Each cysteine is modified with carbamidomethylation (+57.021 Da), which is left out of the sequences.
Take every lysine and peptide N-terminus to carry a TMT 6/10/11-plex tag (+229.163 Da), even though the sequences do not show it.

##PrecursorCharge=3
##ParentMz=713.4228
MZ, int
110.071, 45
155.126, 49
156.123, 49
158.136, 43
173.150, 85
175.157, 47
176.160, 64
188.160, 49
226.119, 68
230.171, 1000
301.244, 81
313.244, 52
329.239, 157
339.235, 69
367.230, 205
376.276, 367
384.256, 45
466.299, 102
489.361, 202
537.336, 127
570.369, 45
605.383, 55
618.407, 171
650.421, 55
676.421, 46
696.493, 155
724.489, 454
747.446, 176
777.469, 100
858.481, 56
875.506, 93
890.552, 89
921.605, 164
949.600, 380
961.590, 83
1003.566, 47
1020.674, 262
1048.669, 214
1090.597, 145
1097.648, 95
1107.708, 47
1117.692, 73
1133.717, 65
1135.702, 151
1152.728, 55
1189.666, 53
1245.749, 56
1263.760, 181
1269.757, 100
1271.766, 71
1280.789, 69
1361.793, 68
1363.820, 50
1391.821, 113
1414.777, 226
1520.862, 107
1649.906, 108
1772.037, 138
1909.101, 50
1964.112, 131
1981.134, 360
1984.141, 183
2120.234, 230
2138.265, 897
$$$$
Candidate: HKPQVSQQEELK (prob. 0.99)
PTMs: only the fixed ones
Elemental formula: C86[13C]12H163N22[15N]3O27
Calculated mass: 2137.2464 Da
Mass error: +0.1 ppm
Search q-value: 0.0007
Source protein: Ubiquinol-cytochrome c reductase complex assembly factor 6 (UQCC6, Q69YU5)
Order not fixed by the main ion series: P3-Q4
Peak labels: 110.071: imm. H | 226.119: int. PQ | 230.171: whole tag | 339.235: a1 | 367.230: b1 | 376.276: y1 | 466.299: b4-18(2+) | 489.361: y2 | 618.407: y3 | 696.493: a2 | 724.489: b2 | 747.446: y4 | 858.481: y5-17 | 875.506: y5 | 921.605: a4 | 949.600: b4 | 1003.566: y6 | 1020.674: a5 | 1048.669: b5 | 1090.597: y7 | 1107.708: a6 | 1117.692: b6-18 | 1135.702: b6 | 1189.666: y8 | 1245.749: b7-18 | 1263.760: b7 | 1363.820: a8 | 1391.821: b8 | 1414.777: y10 | 1520.862: b9 | 1649.906: b10 | 1772.037: y11 | 2138.265: p

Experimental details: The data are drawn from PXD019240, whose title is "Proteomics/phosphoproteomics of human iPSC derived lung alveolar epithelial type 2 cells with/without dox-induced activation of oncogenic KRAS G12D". The analysed material came from Homo sapiens. Sample conditions: strain: iPSC line with NKX2-1 GFP and SFTPC tdTomato reporters; material: iPSC-derived alveolar epithelial type 2 cells; genotype: doxycycline-inducible KRAS G12D in AAVS1; extract: whole proteome; tmt mix: doxycycline vs vehicle. The peptides result from digestion with trypsin. MS/MS acquired on Q Exactive HF-X. The peak lists were processed by MaxQuant, which moves fragments of known charge to their 1+ m/z.